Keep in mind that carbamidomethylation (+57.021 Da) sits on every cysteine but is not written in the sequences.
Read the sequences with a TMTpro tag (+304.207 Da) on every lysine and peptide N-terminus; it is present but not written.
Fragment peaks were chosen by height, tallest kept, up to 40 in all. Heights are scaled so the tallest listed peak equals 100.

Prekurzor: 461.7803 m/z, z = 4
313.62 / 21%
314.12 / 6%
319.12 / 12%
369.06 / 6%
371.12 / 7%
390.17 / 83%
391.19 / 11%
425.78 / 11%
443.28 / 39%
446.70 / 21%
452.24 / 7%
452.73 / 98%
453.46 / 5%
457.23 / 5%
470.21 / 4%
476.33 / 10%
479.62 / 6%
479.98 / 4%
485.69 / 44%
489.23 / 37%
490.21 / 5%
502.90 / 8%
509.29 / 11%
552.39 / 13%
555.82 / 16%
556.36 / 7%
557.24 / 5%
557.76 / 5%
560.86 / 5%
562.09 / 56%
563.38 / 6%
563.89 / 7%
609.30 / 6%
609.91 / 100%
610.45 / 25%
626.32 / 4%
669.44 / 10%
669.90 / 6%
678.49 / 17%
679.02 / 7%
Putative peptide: KLPGVDHVAGSR
Assignment confidence: 0.99
Mass error: -0.2 ppm
Explained intensity: 63%
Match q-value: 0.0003
Source protein: Putative ABC transporter integral membrane protein (KY5_0645, A0A291Q2B4)
Observed mass: 1843.092 Da
Order not shown by the fragments: K1-L2, P3-V5, G10-R12
Ions assigned:
  609.91 b(6)²⁺
  452.73 b(7)³⁺
  390.17 y(4)
  485.69 b(8)³⁺
  489.23 y(5)
  313.62 y(6)²⁺
  678.49 b(7)²⁺
  552.39 b(5)²⁺
  319.12 y(3)
  425.78 b(2)²⁺
  391.19 y(4) M+1
  669.44 b(7)-H2O²⁺
  371.12 y(7)²⁺
  490.21 y(5) M+1
  626.32 y(6)

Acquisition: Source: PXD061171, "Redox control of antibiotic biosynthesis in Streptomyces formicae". The sample is from Streptomyces formicae. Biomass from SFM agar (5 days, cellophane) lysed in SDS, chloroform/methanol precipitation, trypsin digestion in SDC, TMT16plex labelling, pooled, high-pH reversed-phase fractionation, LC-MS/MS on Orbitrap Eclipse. Recorded for this sample: material: whole-cell biomass; medium: SFM agar; time: 5 days growth. The proteins had been digested by trypsin. Which instrument and fragmentation? Orbitrap Eclipse and CID. Fragment m/z values are accurate only to about 0.5.